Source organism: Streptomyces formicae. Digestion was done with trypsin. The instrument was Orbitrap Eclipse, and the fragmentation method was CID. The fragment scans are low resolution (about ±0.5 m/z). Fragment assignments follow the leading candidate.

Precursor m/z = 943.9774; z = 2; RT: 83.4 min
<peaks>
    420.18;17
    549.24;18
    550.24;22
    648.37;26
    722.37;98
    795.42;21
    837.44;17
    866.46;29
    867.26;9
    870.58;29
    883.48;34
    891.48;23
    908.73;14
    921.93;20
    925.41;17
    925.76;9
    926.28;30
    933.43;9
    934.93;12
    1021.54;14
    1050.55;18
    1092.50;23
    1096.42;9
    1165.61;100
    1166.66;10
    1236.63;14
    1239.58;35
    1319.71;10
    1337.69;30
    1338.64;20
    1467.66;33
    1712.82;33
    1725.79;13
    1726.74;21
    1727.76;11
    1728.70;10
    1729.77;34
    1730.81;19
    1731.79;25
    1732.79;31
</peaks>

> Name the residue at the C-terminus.
Arginine, i.e. R.

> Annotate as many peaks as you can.
420.18 [b1], 549.24 [b2], 550.24 [y4], 648.37 [b3], 722.37 [y6], 795.42 [b4], 837.44 [y7], 866.46 [b5], 867.26 [b5 13C], 933.43 [y8-NH3], 934.93 [precursor-H2O^2+], 1021.54 [y9], 1050.55 [b7], 1092.50 [y10], 1165.61 [b8], 1166.66 [b8 13C], 1236.63 [b9], 1239.58 [y11], 1319.71 [b10-H2O], 1337.69 [b10], 1338.64 [y12], 1467.66 [y13], 1712.82 [b13]

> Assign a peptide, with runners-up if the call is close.
[TMTpro]-DEVFAALDATPYDR (confidence 0.99)